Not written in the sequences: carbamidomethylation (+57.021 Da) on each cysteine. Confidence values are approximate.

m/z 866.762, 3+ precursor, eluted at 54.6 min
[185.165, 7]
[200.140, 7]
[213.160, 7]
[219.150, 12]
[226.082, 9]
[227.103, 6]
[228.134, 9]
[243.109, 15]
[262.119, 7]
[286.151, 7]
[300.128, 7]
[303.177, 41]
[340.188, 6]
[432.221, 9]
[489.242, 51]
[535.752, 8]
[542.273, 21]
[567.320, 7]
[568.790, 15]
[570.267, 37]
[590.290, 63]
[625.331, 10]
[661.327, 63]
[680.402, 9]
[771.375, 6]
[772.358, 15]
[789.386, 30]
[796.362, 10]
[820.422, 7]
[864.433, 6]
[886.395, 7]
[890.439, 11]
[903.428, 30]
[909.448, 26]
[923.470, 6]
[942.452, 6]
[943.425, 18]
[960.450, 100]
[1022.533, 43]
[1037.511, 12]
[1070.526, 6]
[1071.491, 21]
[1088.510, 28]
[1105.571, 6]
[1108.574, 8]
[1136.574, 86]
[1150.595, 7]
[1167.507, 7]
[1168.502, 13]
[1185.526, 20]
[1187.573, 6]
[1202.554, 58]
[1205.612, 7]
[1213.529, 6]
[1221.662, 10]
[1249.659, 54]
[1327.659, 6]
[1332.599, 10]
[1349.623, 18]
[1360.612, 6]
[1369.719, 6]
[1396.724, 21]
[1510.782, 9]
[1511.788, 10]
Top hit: VFDAHPELLNLFNQGNQATGEQR
Posterior probability: 99%
Molecular formula: C113H172N34O37
Calculated mass: 2597.2623 Da
Explained intensity: 87%
Bond coverage: 16 of 22
Protein's organism: Frankia alni
Order taken from the database: V1-H5, P6-E7, Q22-R23
Fragment ions: int. LN-CO 200.14, a2+ 219.15, int. PE 227.10, int. LN 228.13, int. NQ 243.11, int. FN 262.12, y2-NH3+ 286.15, y2+ 303.18, int. PEL 340.19, y3+ 432.22, y4+ 489.24, y10-H2O++ 535.75, a5+ 542.27, b10++ 568.79, b5+ 570.27, y5+ 590.29, b11++ 625.33, y6+ 661.33, int. PELLNL 680.40, y7-H2O+ 771.38, y7-NH3+ 772.36, y7+ 789.39, b7+ 796.36, y8-NH3+ 886.40, y8+ 903.43, b8+ 909.45, y9-NH3+ 943.43, y9+ 960.45, b9+ 1022.53, y10-NH3+ 1071.49, y10+ 1088.51, a10+ 1108.57, b10+ 1136.57, y11-NH3+ 1185.53, y11+ 1202.55, a11+ 1221.66, b11+ 1249.66, y12-NH3+ 1332.60, y12+ 1349.62, b12+ 1396.72, b13+ 1510.78, b13+ isotope 1511.79

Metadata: Taxonomy: Frankia alni ACN14a. Conditions of this sample: strain: ACN14a. Proteolytic enzyme: trypsin. Acquisition instrument: Q Exactive.